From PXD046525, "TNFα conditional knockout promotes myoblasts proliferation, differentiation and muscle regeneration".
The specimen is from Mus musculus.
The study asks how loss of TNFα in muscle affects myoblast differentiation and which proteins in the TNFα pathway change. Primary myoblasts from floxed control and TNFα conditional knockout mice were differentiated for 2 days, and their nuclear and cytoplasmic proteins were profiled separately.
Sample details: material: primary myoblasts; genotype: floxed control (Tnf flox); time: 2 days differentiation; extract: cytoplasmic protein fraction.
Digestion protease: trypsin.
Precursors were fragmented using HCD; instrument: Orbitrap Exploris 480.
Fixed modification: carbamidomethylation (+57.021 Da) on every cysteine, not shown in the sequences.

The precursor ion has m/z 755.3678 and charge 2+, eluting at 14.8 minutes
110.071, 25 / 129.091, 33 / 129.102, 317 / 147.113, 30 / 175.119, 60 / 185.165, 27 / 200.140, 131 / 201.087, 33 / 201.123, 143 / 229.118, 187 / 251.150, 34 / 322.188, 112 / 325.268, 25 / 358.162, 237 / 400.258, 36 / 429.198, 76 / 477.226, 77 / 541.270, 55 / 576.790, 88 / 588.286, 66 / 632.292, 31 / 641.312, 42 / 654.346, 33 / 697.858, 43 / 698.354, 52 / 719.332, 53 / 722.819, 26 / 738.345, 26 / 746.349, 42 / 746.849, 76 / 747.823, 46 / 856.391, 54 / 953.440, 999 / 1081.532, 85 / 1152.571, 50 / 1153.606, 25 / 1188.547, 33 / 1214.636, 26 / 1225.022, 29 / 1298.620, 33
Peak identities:
175.12,y1 +R
322.19,y2 +F
588.29,y4 +HE
719.33,y5 +M
856.39,y6 +H
953.44,y7 +P
477.23,y7 2+
1081.53,y8 +K
541.27,y8 2+
1152.57,y9 +A
576.79,y9 2+
641.31,y10 2+ +E
697.86,y11 2+ +L
229.12,b2 +DL
358.16,b3 +E
429.20,b4 +A
654.35,b6 +KP
1188.55,b10
201.12,a2
746.35,precursor-H2O 2+
746.85,precursor-NH3 2+
200.14,internal AK
201.09,internal EA
110.07,Imm-H
698.35,y11 2+ iso1
Best match: DLEAKPHMHEFR
Confidence in the match: 0.99
Modifications: none
Precursor mass error: +1.1 ppm
Share of listed intensity explained: 79%
Taxon: Mus musculus